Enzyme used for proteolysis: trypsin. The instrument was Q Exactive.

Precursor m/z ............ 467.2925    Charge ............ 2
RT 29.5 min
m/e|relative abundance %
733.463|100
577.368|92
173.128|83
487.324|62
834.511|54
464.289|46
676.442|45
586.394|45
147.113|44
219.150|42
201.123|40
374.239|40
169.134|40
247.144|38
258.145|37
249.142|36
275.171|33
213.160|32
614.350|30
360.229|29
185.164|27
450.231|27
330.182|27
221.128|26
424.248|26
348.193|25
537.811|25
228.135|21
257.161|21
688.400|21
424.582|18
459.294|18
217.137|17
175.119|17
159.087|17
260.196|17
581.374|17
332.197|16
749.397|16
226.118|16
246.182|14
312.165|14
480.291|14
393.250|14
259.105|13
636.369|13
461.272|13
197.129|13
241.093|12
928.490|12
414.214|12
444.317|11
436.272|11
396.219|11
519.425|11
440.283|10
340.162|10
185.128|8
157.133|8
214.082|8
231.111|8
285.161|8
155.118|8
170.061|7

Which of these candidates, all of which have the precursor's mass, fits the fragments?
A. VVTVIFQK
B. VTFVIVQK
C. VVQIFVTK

Option: B; peptide: VTFVIVQK. Matching b and y ions: 3 for A, 9 for B and 3 for C.

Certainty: 99%
What each peak is:
147.113,y1
173.128,a2
201.123,b2
257.161,y2-18
258.145,y2-17
275.171,y2
330.182,b3-18
348.193,b3
360.229,int. FVI
374.239,y3
459.294,int. FVIV
487.324,y4
586.394,y5
733.463,y6
834.511,y7